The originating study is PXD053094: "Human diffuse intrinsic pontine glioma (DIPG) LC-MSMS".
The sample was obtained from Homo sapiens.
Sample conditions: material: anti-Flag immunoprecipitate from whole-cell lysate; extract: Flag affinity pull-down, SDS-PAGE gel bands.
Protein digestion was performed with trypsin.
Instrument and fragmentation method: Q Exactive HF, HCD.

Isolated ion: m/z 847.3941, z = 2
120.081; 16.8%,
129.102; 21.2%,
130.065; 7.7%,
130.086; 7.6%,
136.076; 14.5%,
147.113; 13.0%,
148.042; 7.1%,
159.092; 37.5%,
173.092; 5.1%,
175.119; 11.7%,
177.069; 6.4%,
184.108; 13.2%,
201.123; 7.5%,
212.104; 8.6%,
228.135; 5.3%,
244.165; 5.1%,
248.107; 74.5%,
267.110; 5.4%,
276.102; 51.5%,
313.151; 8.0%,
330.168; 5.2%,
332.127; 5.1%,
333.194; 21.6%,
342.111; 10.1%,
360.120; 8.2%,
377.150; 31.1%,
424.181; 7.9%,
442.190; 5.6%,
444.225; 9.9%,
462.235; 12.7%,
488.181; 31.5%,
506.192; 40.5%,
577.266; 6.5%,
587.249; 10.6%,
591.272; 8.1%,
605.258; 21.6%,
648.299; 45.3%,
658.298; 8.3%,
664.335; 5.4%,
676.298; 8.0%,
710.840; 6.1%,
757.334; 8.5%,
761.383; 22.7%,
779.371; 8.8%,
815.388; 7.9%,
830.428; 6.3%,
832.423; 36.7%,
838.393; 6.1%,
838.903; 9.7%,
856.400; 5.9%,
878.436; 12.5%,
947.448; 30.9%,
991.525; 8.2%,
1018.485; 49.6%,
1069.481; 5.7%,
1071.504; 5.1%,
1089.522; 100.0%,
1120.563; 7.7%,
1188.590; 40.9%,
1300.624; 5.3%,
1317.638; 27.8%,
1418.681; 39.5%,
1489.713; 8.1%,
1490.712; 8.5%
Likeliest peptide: [+57.0215]-M[+15.9949]ATEVAADALGEEWK (prob. 0.80)
Observed mass: 1692.774 Da
Explained peaks: 129.102 [y1-H2O] | 130.086 [y1-NH3] | 147.113 [y1] | 159.092 [imm(W)] | 173.092 [internal-AT] | 177.069 [a1] | 212.104 [b2-CH4SO] | 248.107 [a2] | 276.102 [b2] | 313.151 [b3-CH4SO] | 330.168 [internal-TEV] | 333.194 [y2] | 377.150 [b3] | 442.190 [b4-CH4SO] | 444.225 [y3-H2O] | 462.235 [y3] | 488.181 [b4-H2O] | 506.192 [b4] | 577.266 [a5] | 587.249 [b5-H2O] | 591.272 [y4] | 605.258 [b5] | 648.299 [y5] | 676.298 [b6] | 761.383 [y6] | 815.388 [y7-NH3] | 832.423 [y7] | 838.393 [prec-H2O 2+] | 947.448 [y8] | 1018.485 [y9] | 1071.504 [y10-H2O] | 1089.522 [y10] | 1188.590 [y11] | 1317.638 [y12] | 1418.681 [y13] | 1489.713 [y14] | 1490.712 [y14 M+1]